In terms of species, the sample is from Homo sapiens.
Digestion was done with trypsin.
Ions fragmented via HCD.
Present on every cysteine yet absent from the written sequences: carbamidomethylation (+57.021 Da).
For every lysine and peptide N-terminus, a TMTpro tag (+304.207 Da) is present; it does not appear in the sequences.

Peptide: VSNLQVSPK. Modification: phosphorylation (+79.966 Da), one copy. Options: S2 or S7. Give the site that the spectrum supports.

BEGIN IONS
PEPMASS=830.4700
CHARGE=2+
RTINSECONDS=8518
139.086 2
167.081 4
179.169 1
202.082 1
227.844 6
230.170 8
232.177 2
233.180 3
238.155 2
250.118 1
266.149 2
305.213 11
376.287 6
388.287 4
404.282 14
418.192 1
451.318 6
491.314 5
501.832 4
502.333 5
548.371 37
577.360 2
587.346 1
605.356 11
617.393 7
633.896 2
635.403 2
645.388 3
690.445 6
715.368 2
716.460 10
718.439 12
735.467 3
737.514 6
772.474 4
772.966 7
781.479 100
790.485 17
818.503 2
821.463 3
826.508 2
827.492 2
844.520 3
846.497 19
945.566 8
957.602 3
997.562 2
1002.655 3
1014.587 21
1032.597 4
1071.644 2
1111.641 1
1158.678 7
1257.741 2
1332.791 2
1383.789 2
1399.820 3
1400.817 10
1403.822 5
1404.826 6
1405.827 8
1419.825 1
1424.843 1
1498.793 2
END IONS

The modification resides on S7; written in full, VSNLQVS[Phospho]PK. On the basis of b3 at 605.356, b4 at 718.439 and b5 at 846.497, the site that fits is S7, not S2.

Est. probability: 99%
Peak annotations: 202.082 int. SN; 305.213 intact tag; 376.287 a1; 404.282 b1; 451.318 y1; 491.314 b2; 548.371 y2; 577.360 a3; 587.346 b3-H2O; 605.356 b3; 617.393 y3-H3PO4; 690.445 a4; 715.368 y3; 716.460 y4-H3PO4; 718.439 b4; 781.479 p-H3PO4²⁺; 818.503 a5; 821.463 p-H2O²⁺; 844.520 y5-H3PO4; 846.497 b5; 945.566 b6; 957.602 y6-H3PO4; 1014.587 b7-H3PO4; 1071.644 y7-H3PO4; 1111.641 b8-H3PO4; 1158.678 y8-H3PO4